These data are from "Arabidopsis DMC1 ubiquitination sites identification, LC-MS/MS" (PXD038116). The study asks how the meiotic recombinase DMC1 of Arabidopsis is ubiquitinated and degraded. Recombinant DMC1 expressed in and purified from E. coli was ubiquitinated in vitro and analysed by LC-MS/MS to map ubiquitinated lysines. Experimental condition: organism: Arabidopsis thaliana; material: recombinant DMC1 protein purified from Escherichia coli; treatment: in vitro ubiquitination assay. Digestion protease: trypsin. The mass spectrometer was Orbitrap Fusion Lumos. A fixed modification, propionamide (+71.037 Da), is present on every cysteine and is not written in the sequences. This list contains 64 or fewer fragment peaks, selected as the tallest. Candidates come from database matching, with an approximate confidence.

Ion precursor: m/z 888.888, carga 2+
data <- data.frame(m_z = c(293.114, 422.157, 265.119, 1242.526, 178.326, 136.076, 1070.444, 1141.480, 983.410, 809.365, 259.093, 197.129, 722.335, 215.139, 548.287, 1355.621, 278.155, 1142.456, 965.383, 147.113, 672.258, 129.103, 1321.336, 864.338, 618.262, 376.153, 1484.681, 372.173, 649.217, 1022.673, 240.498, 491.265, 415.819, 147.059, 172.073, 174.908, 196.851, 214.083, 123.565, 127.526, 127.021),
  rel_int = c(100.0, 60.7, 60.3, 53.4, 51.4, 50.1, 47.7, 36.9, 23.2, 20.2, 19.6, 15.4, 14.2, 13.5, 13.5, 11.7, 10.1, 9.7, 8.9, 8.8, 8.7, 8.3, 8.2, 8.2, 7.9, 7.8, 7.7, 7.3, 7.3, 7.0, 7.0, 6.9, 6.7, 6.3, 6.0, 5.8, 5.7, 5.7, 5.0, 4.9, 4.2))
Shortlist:
- YEEITASCSCGNVMK | 99%
Elemental formula: C72H117N19O27S3
Calculated monoisotopic mass: 1775.7528 Da
Backbone bonds with an ion: 12 of 14
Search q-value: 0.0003
Order taken from the database: Y1-E2, N12-V13
Assigned peaks: y1 (147.113), y2 (278.155), y4 (491.265), y5 (548.287), y6 (722.335), y7 (809.365), y8 (983.410), y9 (1070.444), y10 (1141.480), y11 (1242.526), y12 (1355.621), b2 (293.114), b3 (422.157), y1-H2O (129.103), a2 (265.119), internal-GN (172.073), internal-IT-H2O (197.129), internal-IT (215.139), internal-EE (259.093), imm(Y) (136.076)